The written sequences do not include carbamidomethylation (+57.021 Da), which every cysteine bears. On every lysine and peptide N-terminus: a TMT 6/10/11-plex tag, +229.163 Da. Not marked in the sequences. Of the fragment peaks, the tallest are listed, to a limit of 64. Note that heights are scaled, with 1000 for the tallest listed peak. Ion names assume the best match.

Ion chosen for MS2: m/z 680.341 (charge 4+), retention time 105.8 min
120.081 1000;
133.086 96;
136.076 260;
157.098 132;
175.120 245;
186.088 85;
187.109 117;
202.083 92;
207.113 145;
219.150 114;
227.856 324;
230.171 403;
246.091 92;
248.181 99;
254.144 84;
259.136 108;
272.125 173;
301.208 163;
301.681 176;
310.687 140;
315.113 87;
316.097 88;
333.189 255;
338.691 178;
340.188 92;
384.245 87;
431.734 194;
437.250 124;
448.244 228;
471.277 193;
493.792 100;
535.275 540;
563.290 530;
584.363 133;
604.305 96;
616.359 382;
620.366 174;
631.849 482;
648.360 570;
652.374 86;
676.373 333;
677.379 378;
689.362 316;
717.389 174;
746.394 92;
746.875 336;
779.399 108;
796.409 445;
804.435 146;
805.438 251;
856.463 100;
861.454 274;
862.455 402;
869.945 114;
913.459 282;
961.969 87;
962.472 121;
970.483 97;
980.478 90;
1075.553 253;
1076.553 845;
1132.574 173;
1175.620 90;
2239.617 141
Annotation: 175.120 [y1] | 333.189 [y3] | 604.305 [y6] | 717.389 [y7] | 437.250 [y8^2] | 631.849 [y11^2] | 689.362 [y12^2] | 746.875 [y13^2] | 796.409 [y14^2] | 869.945 [y15^2] | 913.459 [y16^2] | 970.483 [y17^2] | 301.208 [b1] | 448.244 [b2] | 535.275 [b3] | 648.360 [b4] | 779.399 [b5] | 980.478 [b7] | 856.463 [y8-17] | 1132.574 [y10-17] | 961.969 [y17-17^2] | 384.245 [b2-64] | 471.277 [b3-64] | 584.363 [b4-64] | 962.472 [b7-18] | 620.366 [a4] | 202.083 [internal NS] | 246.091 [internal MN] | 272.125 [internal AAE] | 120.081 [Imm-F] | 230.171 [cleaved tag]
Proposed peptide: AM[+15.9949]SIMNSFVN[+0.9840]DIFERIAAEASR 0.99
Mods: oxidation on M2 and deamidation on N10 | Elemental formula: C114[13C]4H189N30[15N]O38S2 | Theoretical neutral mass: 2717.3356 Da | Backbone bonds with an ion: 16 of 21 | Source protein: Histone H2B (His2B, P02283) | Neutral mass: 2717.335 Da

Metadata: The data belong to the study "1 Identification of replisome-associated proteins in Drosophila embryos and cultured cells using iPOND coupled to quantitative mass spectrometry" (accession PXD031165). The sample was prepared from Drosophila melanogaster. EdU pulse (about 10 min) or thymidine chase (30 min), formaldehyde fixation, click biotinylation, streptavidin capture; trypsin digestion, TMT10plex labelling, MudPIT LC-MS/MS on Exploris 480 (embryos) or Q Exactive HF (S2 cells), Proteome Discoverer search results. Experimental condition: extract: iPOND streptavidin pull-down of EdU-labelled nascent chromatin; multiplexed conditions: EdU pulse and thymidine chase replicates. Digestion enzyme: trypsin. Which fragmentation method? HCD.